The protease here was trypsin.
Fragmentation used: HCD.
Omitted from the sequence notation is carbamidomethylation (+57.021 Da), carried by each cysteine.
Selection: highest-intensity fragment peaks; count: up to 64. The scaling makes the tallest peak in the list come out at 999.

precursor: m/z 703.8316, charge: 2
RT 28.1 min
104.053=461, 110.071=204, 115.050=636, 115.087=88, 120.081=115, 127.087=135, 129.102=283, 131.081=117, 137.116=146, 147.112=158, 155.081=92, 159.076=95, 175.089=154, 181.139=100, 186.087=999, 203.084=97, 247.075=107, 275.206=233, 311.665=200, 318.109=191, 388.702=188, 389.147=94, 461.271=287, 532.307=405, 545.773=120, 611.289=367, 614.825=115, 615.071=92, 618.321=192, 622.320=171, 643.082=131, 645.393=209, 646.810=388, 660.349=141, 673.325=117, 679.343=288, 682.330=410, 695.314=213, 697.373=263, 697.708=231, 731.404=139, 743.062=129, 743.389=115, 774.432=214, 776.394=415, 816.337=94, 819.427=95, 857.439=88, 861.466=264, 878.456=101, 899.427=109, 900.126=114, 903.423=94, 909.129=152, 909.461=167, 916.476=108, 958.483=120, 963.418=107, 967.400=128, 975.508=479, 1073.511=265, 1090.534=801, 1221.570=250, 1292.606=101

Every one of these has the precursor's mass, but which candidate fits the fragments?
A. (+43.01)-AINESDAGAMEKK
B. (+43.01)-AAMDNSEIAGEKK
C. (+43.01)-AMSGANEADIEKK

Option B: (+43.01)-AAMDNSEIAGEKK.

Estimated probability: 99%
Peak identities: 104.053 Imm-M, 115.050 b1, 129.102 y1-H2O, 147.112 y1, 175.089 int(AM-CO), 186.087 b2, 203.084 int(AM), 247.075 int(MD), 275.206 y2, 318.109 int(AMD), 461.271 y4, 532.307 y5, 545.773 y10^2, 611.289 y11^2, 645.393 y6, 646.810 y12^2, 695.314 prec-NH3^2, 774.432 y7, 861.466 y8, 958.483 y9-NH3, 975.508 y9, 1073.511 y10-NH3, 1090.534 y10, 1221.570 y11, 1292.606 y12